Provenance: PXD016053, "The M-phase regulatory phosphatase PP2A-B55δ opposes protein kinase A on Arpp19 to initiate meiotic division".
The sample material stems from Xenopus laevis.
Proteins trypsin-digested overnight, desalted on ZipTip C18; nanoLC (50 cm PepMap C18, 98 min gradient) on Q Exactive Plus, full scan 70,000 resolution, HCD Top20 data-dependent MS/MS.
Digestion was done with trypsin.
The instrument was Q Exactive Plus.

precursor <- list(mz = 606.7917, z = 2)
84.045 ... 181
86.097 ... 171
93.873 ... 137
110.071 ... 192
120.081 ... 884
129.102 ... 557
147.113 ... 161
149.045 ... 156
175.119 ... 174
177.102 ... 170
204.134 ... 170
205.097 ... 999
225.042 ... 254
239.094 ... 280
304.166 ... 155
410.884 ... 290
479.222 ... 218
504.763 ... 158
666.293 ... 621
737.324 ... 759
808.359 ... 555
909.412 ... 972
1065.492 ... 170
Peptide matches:
* FGVTAASSETDK, near certain
PTMs: none
Elemental formula: C51H81N13O21
Explained intensity: 74%
Explained peaks: 147.113 -> y(1), 666.293 -> y(6), 737.324 -> y(7), 808.359 -> y(8), 909.412 -> y(9), 1065.492 -> y(11), 205.097 -> b(2), 304.166 -> b(3), 129.102 -> y(1)-H2O, 177.102 -> a(2), 84.045 -> Imm-E-H2O, 120.081 -> Imm-F